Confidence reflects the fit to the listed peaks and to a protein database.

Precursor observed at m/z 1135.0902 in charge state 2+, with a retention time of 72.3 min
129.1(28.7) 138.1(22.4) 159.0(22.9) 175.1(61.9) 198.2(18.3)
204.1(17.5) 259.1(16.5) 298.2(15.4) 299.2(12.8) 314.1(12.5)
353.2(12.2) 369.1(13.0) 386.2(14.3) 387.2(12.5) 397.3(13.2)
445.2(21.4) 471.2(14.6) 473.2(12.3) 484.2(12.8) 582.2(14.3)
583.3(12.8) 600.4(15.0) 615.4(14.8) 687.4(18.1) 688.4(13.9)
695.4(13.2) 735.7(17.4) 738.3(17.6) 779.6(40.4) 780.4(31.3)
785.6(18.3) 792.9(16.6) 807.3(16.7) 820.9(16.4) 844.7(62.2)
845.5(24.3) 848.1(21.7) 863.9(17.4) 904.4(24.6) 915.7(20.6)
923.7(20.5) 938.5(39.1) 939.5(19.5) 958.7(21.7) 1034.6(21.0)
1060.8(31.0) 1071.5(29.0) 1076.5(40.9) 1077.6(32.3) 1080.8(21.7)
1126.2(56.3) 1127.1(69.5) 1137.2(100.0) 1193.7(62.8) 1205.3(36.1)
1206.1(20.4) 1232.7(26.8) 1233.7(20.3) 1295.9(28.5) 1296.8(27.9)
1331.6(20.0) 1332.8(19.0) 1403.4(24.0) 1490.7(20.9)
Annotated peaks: 1193.7 = b13 | 844.7 = y15++ | 175.1 = y1 | 1126.2 = precursor-H2O++ | 1076.5 = y9 | 779.6 = y6 | 938.5 = b10 | 1077.6 = y9 iso1 | 129.1 = b2 | 1232.7 = y11 | 159.0 = imm W | 848.1 = b18++ | 445.2 = y3-NH3 | 1490.7 = b16 | 1233.7 = y11 iso1 | 939.5 = b10 iso1 | 259.1 = y2-NH3 | 615.4 = y5-NH3 | 582.2 = b7
Matches:
1. AGGPGLERAEVGVPAEFGIWTR (90%)
Modifications: none
Theoretical neutral mass: 2268.1651 Da
Precursor error: +0.3 ppm
Bonds covered: 8 of 21
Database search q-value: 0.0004
Protein match: Filamin-A (Flna, Q8BTM8)
Protein positions: 2243-2264
Taxon: Mus musculus
Residues whose order the peaks leave open: A1-G2, G3-E7, R8-E10, G12-V13, P14-E16, F17-G18, I19-T21

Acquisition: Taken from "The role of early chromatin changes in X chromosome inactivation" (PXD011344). Taxonomy: Mus musculus. Conditions of this sample: strain: TX1072 female embryonic stem cell line or derived clone; material: embryonic stem cell nuclear extract; extract: anti-FLAG immunoprecipitation, on-bead digest. Digest: trypsin. Instrument used: Orbitrap Fusion. Fragmentation used: HCD. The fragment scans are low resolution (about ±0.5 m/z).